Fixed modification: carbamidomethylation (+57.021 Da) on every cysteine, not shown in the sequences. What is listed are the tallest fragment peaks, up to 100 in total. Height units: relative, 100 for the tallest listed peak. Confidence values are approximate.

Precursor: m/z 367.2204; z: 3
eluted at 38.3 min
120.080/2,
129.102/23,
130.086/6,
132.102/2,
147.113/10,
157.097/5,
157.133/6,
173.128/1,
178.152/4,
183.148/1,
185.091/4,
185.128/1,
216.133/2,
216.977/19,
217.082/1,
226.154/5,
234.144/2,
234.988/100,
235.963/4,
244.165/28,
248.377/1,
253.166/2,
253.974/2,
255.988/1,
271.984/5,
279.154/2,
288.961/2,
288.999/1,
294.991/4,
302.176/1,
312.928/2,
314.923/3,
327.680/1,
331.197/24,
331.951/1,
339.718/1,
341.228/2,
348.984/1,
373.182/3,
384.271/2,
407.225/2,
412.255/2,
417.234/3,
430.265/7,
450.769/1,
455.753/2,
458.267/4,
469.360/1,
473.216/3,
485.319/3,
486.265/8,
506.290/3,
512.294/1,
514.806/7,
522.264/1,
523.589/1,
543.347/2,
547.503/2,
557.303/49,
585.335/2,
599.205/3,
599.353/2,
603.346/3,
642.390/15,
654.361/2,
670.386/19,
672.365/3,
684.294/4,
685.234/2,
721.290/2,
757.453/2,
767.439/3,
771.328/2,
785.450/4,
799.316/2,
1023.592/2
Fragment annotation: 147.113 -> y(1), 244.165 -> y(2), 331.197 -> y(3), 430.265 -> y(4), 543.347 -> y(5), 458.267 -> y(8) 2+, 514.806 -> y(9) 2+, 185.128 -> b(2), 341.228 -> b(3), 557.303 -> b(5), 279.154 -> b(5) 2+, 670.386 -> b(6), 129.102 -> y(1)-H2O, 130.086 -> y(1)-NH3, 226.154 -> y(2)-H2O, 157.097 -> y(3)-H2O 2+, 412.255 -> y(4)-H2O, 506.290 -> y(9)-NH3 2+, 157.133 -> a(2), 642.390 -> a(6), 373.182 -> internal RTD, 486.265 -> internal LRTD
Likeliest peptide: ALRTDLVSPK
Confidence in the match: secure, 99%
Calculated monoisotopic mass: 1098.6397 Da
Bonds covered: 8 of 9
Source protein: Sphingomyelin phosphodiesterase 4 (SMPD4, Q9NXE4)
Residues: 491-500
Organism: Homo sapiens
Observed mass: 1098.639 Da
Stretches of unproven order: T4-D5

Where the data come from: The sample originates from Homo sapiens. These are peptides measured without any protease digest. Tandem mass spectra were obtained on Orbitrap Fusion Lumos.